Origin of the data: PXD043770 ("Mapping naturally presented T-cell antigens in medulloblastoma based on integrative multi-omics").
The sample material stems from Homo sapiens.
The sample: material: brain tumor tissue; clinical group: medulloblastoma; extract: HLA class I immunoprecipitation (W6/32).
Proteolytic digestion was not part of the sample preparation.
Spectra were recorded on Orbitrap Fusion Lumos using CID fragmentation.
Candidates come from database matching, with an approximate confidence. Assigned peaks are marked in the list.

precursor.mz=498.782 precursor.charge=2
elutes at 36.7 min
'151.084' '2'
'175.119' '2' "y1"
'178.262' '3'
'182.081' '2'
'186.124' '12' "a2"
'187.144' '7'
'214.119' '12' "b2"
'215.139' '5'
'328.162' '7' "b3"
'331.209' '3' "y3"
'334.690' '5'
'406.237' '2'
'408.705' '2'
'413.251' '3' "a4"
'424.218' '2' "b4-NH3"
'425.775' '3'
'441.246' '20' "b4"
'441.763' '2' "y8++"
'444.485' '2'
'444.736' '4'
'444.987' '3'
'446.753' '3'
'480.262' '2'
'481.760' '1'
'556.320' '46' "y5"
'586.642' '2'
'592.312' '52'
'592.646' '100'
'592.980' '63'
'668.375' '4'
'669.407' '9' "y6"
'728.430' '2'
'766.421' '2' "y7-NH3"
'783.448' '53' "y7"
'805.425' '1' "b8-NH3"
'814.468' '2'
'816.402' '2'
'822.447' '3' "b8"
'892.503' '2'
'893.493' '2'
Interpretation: NVNLPQGVR
Match probability: 0.99
Not ruled out: -
Modified residues: none; Formula: C42H73N15O13; Monoisotopic mass: 995.5512 Da; Bonds covered: 6 of 8